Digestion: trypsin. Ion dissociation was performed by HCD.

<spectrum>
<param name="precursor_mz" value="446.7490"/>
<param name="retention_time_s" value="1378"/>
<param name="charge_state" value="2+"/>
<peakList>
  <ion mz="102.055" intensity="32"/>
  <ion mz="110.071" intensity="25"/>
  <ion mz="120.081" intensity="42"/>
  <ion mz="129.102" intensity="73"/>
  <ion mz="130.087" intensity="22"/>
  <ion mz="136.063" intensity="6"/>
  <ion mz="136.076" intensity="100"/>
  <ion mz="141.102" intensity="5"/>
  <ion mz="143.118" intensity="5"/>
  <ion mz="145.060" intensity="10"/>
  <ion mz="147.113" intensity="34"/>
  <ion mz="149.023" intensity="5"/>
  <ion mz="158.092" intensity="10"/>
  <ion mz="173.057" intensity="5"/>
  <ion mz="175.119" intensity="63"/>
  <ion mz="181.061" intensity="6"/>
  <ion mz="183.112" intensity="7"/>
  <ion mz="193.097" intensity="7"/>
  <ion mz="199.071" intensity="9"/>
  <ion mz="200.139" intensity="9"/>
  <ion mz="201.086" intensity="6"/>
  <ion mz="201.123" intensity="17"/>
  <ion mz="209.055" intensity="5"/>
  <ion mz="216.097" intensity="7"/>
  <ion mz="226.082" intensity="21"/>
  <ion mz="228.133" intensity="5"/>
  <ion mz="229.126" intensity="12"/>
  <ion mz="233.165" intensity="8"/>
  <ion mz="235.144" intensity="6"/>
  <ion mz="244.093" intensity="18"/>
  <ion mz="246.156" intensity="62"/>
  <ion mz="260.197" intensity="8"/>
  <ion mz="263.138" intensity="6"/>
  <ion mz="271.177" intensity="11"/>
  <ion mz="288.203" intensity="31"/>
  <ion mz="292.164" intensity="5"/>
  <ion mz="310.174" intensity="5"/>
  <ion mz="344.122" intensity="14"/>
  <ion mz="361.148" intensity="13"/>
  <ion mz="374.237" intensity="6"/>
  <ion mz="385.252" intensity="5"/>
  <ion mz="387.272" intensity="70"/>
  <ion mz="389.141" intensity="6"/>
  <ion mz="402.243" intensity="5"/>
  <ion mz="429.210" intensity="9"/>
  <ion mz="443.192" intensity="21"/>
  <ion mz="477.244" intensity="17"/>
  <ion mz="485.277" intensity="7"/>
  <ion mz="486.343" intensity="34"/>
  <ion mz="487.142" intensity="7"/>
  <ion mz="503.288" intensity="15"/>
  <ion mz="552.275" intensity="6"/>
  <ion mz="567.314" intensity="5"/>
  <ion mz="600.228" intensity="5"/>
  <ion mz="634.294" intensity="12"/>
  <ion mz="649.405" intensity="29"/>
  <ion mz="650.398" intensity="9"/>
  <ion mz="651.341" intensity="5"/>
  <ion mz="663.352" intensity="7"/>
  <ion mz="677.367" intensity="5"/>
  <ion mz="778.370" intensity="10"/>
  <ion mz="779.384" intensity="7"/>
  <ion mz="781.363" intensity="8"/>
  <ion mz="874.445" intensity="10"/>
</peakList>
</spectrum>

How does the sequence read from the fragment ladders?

The uncharged mass of the precursor at m/z 446.7490 (2+) is 891.483 Da.

The y series goes from the C-terminus, and its starting value is water plus a proton (19.018):
y1 175.119: +156.101 = R
y2 288.203: +113.084 = L/I
y3 387.272: +99.069 = V
y4 486.343: +99.071 = V
y5 649.405: +163.062 = Y
Between the last y ion and the whole peptide (MH+): 243.09 = perhaps D + Q, or E + N, or G + W (order unknown)

Reading, N- to C-terminus: [gap 243.09]YVVLR (unresolved stretches are given as masses). L = Leu or Ile.

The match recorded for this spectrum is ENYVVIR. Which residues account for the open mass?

EN weighs 243.086, for the gap of 243.09.
Calculated mass 891.481 Da; observed 891.483 Da.

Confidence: very high, 99%
Assignments: 102.06 -> a1; 136.08 -> immonium Y; 158.09 -> y1-NH3; 175.12 -> y1; 216.10 -> a2; 226.08 -> b2-H2O; 235.14 -> internal YV-CO; 244.09 -> b2; 263.14 -> internal YV; 271.18 -> y2-NH3; 288.20 -> y2; 387.27 -> y3; 486.34 -> y4; 649.41 -> y5